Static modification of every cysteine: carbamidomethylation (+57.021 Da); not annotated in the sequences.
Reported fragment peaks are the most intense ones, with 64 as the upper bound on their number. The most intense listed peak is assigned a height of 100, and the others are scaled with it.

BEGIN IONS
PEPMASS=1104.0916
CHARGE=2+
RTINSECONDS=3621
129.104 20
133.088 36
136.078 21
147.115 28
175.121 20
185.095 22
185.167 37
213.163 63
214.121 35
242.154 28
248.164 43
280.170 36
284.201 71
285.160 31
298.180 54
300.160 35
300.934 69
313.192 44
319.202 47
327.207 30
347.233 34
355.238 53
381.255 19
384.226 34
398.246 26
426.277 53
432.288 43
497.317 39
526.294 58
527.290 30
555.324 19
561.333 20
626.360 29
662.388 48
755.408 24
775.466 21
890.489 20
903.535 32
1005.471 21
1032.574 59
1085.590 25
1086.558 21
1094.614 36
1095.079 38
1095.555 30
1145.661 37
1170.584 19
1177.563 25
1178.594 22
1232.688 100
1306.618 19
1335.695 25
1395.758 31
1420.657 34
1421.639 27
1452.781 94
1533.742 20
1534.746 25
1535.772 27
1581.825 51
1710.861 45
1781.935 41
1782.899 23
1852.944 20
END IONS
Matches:
- IVAAAAEEGYSLEQLTELATK, confident
Modifications: none | Monoisotopic mass: 2206.1369 Da | Precursor error: +14.4 ppm | Bond coverage: 19 of 20 | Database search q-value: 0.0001 | Source protein: DhaKLM operon coactivator DhaQ (dhaQ, A0AAW9JVS7) | Location: 159-179 | Species: Carnobacterium maltaromaticum
What each peak is: 129.104 -> y1-H2O; 136.078 -> imm. Y; 147.115 -> y1; 185.167 -> a2; 213.163 -> b2; 214.121 -> internal-AAA; 242.154 -> internal-QL; 248.164 -> y2; 284.201 -> b3; 285.160 -> internal-AAAA; 313.192 -> internal-VAAA; 319.202 -> y3; 355.238 -> b4; 426.277 -> b5; 432.288 -> y4; 497.317 -> b6; 561.333 -> y5; 626.360 -> b7; 662.388 -> y6; 755.408 -> b8; 775.466 -> y7; 903.535 -> y8; 1032.574 -> y9; 1095.079 -> parent-H2O²⁺; 1145.661 -> y10; 1232.688 -> y11; 1395.758 -> y12; 1452.781 -> y13; 1581.825 -> y14; 1710.861 -> y15; 1852.944 -> y17

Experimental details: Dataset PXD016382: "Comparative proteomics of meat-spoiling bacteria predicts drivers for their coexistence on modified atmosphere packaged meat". Conditions of this sample: material: bacterial cells; medium: meat simulation medium; time: exponential growth phase. Protease used: trypsin. Note that the data were acquired on Q Exactive HF-X with HCD fragmentation.